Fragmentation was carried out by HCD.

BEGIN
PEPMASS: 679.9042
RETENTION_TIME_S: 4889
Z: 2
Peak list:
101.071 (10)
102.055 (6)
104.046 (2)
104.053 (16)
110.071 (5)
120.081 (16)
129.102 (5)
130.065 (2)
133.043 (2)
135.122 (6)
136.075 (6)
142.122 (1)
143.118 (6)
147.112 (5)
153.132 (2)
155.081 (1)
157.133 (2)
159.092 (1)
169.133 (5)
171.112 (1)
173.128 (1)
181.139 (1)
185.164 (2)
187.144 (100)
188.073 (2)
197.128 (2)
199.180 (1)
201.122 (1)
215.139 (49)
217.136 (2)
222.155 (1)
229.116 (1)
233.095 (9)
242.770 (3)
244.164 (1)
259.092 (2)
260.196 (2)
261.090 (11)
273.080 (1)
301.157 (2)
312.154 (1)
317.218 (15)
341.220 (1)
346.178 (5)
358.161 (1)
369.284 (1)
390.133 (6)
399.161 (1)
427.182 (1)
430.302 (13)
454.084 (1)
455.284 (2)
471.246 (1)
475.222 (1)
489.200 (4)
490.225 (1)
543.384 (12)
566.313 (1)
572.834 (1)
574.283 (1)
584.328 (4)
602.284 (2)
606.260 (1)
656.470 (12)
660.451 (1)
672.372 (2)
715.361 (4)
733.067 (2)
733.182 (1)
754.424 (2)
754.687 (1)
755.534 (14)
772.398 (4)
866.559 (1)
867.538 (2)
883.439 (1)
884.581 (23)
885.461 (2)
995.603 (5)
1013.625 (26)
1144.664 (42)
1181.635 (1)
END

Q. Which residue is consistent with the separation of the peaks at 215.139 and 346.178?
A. Gap of 131.039 observed, consistent with residue mass 131.040 for methionine (M).

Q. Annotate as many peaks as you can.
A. 147.112 (y1 +K), 260.196 (y2 +L), 317.218 (y3 +G), 430.302 (y4 +L), 543.384 (y5 +L), 656.470 (y6 +L), 755.534 (y7 +V), 884.581 (y8 +E), 1013.625 (y9 +E), 1144.664 (y10 +M), 572.834 (y10++), 215.139 (b2 +TL), 346.178 (b3 +M), 475.222 (b4 +E), 129.102 (y1-H2O), 995.603 (y9-H2O), 197.128 (b2-H2O), 187.144 (a2), 143.118 (LG-CO internal), 171.112 (LG internal), 201.122 (EV-CO internal), 229.116 (EV internal), 233.095 (ME-CO internal), 259.092 (EE internal), 261.090 (ME internal), 358.161 (EEV internal), 390.133 (MEE internal), 455.284 (EVLL internal), 471.246 (EEVL internal), 489.200 (MEEV internal), 102.055 (imm E), 104.053 (imm M)

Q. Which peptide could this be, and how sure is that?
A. TLMEEVLLLGLK, probability 0.99

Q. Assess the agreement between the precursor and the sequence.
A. Expected m/z 679.9018; deviation +3.5 ppm.